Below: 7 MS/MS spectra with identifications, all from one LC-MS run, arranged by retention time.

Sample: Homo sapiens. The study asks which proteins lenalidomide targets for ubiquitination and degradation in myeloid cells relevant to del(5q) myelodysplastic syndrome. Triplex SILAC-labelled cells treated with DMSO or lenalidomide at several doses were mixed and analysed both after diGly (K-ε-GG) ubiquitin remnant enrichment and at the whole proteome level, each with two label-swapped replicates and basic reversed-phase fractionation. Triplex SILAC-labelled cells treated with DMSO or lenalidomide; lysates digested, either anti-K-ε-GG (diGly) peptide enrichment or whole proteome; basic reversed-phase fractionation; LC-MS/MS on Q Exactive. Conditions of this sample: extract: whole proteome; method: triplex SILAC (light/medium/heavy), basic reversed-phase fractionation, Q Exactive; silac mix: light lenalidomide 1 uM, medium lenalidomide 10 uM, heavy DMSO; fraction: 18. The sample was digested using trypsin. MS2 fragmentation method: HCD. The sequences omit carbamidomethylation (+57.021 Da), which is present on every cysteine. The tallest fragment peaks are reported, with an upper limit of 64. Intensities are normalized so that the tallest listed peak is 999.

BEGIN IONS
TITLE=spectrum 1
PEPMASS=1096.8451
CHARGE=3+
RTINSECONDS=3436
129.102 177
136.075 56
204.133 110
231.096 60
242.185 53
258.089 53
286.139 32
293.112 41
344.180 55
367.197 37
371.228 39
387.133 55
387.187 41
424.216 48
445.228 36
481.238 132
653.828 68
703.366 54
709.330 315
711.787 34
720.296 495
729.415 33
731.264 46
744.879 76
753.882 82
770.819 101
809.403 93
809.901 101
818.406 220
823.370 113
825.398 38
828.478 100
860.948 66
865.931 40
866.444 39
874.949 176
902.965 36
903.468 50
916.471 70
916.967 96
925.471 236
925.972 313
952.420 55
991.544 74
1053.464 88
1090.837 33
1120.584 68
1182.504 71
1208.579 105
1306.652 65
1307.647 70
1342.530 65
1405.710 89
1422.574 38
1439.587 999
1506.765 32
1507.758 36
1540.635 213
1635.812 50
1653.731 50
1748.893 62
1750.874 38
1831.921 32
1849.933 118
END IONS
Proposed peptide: IKETKEVYEGEVTELTPCETENPMGGYGK 0.99
Precursor error: -2.4 ppm; Matched intensity: 94%; Precursor neutral mass: 3287.513 Da
Ions assigned: y2+ (204.133), y3+ (367.197), y4+ (424.216), y5+ (481.238), y7+ (709.330), y8+ (823.370), y9+ (952.420), y10+ (1053.464), y11+ (1182.504), y12+ (1342.530), y13+ (1439.587), y13++ (720.296), y14+ (1540.635), y14++ (770.819), y15+ (1653.731), b2+ (242.185), b3+ (371.228), b6+ (729.415), b7+ (828.478), b8+ (991.544), b9+ (1120.584), b11+ (1306.652), b11++ (653.828), b12+ (1405.710), b12++ (703.366), b13+ (1506.765), b13++ (753.882), b14+ (1635.812), b14++ (818.406), b15+ (1748.893), b15++ (874.949), b16+ (1849.933), b16++ (925.471), y1-H2O+ (129.102), y13-NH3+ (1422.574), y13-NH3++ (711.787), b13-H2O++ (744.879), b14-H2O++ (809.403), b14-NH3++ (809.901), b15-NH3++ (866.444), b16-H2O+ (1831.921), b16-H2O++ (916.471), b16-NH3++ (916.967), prec-H2O+++ (1090.837), int(ET) (231.096), int(PC) (258.089), int(GEV) (286.139), int(YE) (293.112), int(TEL) (344.180), int(PCE) (387.133), int(GEVT) (387.187), int(TELT) (445.228), int(PCETEN) (731.264), Y immonium (136.075), b16++ 13C (925.972), b11+ 13C (1307.647), b13+ 13C (1507.758)

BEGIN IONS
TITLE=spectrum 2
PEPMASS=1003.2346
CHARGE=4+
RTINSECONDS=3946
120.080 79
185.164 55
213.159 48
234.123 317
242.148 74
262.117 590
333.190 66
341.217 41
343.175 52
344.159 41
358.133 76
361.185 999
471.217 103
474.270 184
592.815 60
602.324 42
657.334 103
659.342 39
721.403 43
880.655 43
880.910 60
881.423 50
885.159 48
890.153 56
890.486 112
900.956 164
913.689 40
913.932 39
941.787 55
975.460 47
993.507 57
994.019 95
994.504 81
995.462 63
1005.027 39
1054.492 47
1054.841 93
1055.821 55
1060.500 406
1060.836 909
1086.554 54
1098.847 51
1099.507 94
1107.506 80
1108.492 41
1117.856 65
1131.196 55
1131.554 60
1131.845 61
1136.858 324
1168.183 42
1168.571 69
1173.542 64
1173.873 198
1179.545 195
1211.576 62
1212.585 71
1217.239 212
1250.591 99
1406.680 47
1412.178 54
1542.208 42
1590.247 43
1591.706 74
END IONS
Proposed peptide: NFVIQGGDPTGTGTGGESYWGKPFKDEFRPNLSHTGR 0.90
Precursor error: -1.3 ppm; Matched intensity: 72%; Precursor neutral mass: 4008.909 Da
Ions assigned: y3+ (333.190), y10++ (592.815), y11++ (657.334), y15++ (900.956), y17++ (993.507), y18++ (1086.554), y20++ (1211.576), y25++ (1412.178), y25+++ (941.787), y26+++ (975.460), y29++ (1590.247), y29+++ (1060.500), y30+++ (1098.847), y31+++ (1117.856), y32+++ (1136.858), y33+++ (1179.545), y34+++ (1217.239), b2+ (262.117), b3+ (361.185), b4+ (474.270), b5+ (602.324), b6+ (659.342), b3-H2O+ (343.175), b3-NH3+ (344.159), a2+ (234.123), int(VI-CO) (185.164), int(VI) (213.159), int(IQ) (242.148), int(VIQ) (341.217), int(QGGD) (358.133), F immonium (120.080), y29+++ 13C (1060.836)

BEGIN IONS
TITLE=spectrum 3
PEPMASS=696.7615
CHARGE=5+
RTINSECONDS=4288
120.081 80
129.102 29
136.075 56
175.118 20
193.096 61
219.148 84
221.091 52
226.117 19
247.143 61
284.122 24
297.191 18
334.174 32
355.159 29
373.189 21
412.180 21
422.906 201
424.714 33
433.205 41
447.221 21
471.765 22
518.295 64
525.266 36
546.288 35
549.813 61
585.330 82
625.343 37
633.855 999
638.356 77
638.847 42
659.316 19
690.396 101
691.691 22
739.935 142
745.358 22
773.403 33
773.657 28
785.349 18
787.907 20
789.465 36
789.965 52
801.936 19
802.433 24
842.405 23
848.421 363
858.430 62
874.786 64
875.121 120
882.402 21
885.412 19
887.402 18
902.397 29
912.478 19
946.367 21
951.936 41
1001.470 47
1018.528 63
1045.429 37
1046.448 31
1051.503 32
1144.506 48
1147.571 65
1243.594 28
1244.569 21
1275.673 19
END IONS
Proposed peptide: GYLGPEQLPDCLKGCDVVVIPAGVPRKPGMTR 0.90
Precursor error: -5.1 ppm; Matched intensity: 60%; Precursor neutral mass: 3478.771 Da
Ions assigned: y1+ (175.118), y8++ (471.765), y10++ (549.813), y11++ (585.330), y12++ (633.855), y12+++ (422.906), y13++ (690.396), y14++ (739.935), y15++ (789.465), y24+++ (874.786), y25+++ (912.478), b2+ (221.091), b3+ (334.174), b8+ (858.430), b16++ (902.397), b17++ (951.936), b18++ (1001.470), y12-NH3++ (625.343), b4-H2O+ (373.189), a2+ (193.096), int(PAG) (226.117), int(GPE) (284.122), int(PEQ) (355.159), int(GPEQ) (412.180), Y immonium (136.075), y15++ 13C (789.965), y24+++ 13C (875.121)

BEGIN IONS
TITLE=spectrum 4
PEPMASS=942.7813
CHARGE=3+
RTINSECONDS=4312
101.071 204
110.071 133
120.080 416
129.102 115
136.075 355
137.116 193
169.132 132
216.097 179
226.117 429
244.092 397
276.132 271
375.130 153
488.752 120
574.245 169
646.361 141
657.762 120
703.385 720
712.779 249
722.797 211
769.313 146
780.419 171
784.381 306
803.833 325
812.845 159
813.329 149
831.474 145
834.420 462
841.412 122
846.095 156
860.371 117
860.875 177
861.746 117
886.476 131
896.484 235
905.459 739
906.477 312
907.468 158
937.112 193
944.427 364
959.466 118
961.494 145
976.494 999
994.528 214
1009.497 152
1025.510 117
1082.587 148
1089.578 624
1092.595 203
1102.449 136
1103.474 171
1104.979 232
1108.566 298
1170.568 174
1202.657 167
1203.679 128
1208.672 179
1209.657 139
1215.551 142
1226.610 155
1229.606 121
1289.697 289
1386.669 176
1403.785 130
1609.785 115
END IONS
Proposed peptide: NEMNCKEDQFQLSLLAAMGNTQRK 0.99
Precursor error: -1.3 ppm; Matched intensity: 53%; Precursor neutral mass: 2825.322 Da
Ions assigned: y5+ (646.361), y6+ (703.385), y7+ (834.420), y8+ (905.459), y9+ (976.494), y9++ (488.752), y10+ (1089.578), y11+ (1202.657), y12+ (1289.697), y18++ (1025.510), y21++ (1226.610), y22+++ (861.746), b2+ (244.092), b3+ (375.130), b11++ (712.779), b12++ (769.313), b13++ (812.845), y1-H2O+ (129.102), y9-NH3+ (959.466), b13-H2O++ (803.833), b14-H2O++ (860.371), b14-NH3++ (860.875), a2+ (216.097), prec-NH3+++ (937.112), int(QF) (276.132), Q immonium (101.071), F immonium (120.080)

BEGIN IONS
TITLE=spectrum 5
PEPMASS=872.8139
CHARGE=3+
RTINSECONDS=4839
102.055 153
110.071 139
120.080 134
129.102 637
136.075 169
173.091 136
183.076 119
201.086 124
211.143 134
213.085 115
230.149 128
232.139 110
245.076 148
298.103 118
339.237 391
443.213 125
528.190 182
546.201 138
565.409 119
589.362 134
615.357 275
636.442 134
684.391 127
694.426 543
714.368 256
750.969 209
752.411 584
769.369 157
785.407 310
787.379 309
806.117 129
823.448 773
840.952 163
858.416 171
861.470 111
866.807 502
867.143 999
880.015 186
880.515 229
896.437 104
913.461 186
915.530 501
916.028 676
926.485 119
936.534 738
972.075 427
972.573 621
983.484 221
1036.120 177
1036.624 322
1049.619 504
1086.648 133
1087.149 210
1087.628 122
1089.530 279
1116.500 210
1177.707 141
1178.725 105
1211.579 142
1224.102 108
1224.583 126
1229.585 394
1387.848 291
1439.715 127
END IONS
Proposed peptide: EADETKLAEEIPLKILAHNGLVGR 0.99
Precursor error: -3.2 ppm; Matched intensity: 80%; Precursor neutral mass: 2615.420 Da
Ions assigned: y2+ (232.139), y6+ (615.357), y7+ (752.411), y8+ (823.448), y9+ (936.534), y10+ (1049.619), y11+ (1177.707), y11++ (589.362), y13+ (1387.848), y13++ (694.426), y14++ (750.969), y16++ (880.015), y17++ (915.530), y18++ (972.075), y19++ (1036.120), y20++ (1086.648), y22+++ (806.117), b2+ (201.086), b5+ (546.201), b7+ (787.379), b8+ (858.416), b10+ (1116.500), b11+ (1229.585), b13+ (1439.715), b15++ (840.952), b2-H2O+ (183.076), b3-H2O+ (298.103), b5-H2O+ (528.190), b7-H2O+ (769.369), b11-H2O+ (1211.579), a1+ (102.055), a2+ (173.091), prec-H2O+++ (866.807), prec-NH3+++ (867.143), int(IP) (211.143), int(TK) (230.149), int(DE) (245.076), int(PLK) (339.237), int(LAEE) (443.213), int(PLKILA) (636.442), H immonium (110.071), y16++ 13C (880.515), y17++ 13C (916.028), y18++ 13C (972.573), y19++ 13C (1036.624), y20++ 13C (1087.149)

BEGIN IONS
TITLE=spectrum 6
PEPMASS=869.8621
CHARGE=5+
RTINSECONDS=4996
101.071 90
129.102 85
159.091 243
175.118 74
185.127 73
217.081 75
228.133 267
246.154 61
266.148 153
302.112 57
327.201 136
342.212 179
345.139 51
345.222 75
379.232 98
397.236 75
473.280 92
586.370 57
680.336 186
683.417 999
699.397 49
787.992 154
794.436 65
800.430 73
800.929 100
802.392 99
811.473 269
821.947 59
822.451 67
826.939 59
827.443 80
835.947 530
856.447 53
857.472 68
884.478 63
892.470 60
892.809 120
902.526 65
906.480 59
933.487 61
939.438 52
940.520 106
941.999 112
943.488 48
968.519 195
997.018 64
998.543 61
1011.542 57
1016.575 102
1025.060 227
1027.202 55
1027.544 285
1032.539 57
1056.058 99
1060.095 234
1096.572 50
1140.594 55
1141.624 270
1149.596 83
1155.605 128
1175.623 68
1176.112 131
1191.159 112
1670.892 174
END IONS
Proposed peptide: KINELTGIKESDTGLAPPALWDLAADKQTLQSEQPLQVAR 0.99
Precursor error: -5.2 ppm; Matched intensity: 72%; Precursor neutral mass: 4344.274 Da
Ions assigned: y1+ (175.118), y2+ (246.154), y3+ (345.222), y4+ (473.280), y5+ (586.370), y6+ (683.417), y6++ (342.212), y7+ (811.473), y8+ (940.520), y9+ (1027.544), y10+ (1155.605), y16++ (906.480), y17++ (941.999), y18++ (998.543), y19++ (1056.058), y24+++ (892.470), b6+ (699.397), b15++ (800.430), b16+ (1670.892), b16++ (835.947), b17++ (884.478), b19++ (968.519), b20++ (1025.060), b22++ (1175.623), y17-NH3++ (933.487), b16-H2O++ (826.939), b16-NH3++ (827.443), int(LA) (185.127), int(ES) (217.081), int(IN) (228.133), int(APP) (266.148), int(WD) (302.112), int(QSE) (345.139), int(LAPP) (379.232), int(PPALWD) (680.336), Q immonium (101.071), W immonium (159.091), b15++ 13C (800.929), y24+++ 13C (892.809)

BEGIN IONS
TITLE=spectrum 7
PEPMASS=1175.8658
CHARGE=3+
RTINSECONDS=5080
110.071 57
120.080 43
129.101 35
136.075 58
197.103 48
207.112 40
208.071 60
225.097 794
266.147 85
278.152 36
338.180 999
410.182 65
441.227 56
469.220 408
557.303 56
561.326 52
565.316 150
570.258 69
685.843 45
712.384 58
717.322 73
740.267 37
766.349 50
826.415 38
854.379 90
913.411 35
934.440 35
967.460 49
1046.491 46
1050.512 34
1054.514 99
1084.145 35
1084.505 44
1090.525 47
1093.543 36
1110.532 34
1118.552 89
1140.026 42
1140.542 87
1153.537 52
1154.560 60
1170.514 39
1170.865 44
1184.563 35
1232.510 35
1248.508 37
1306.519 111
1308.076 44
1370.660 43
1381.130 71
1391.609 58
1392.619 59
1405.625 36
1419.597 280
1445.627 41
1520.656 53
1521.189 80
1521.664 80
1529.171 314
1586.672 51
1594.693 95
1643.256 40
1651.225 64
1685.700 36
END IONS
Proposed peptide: SHIMPAEFSSCPLNSDEEVNKWLHFYEMK 0.90
Precursor error: -2.4 ppm; Matched intensity: 61%; Precursor neutral mass: 3524.576 Da
Ions assigned: y2+ (278.152), y4+ (570.258), y5+ (717.322), y6+ (854.379), y7+ (967.460), y8+ (1153.537), y14++ (934.440), y18++ (1140.026), y25++ (1529.171), y26++ (1594.693), y27++ (1651.225), b2+ (225.097), b3+ (338.180), b4+ (469.220), b7+ (766.349), b8+ (913.411), y1-H2O+ (129.101), y25-NH3++ (1520.656), a2+ (197.103), a4+ (441.227), int(KWLH) (565.316), H immonium (110.071), F immonium (120.080), Y immonium (136.075)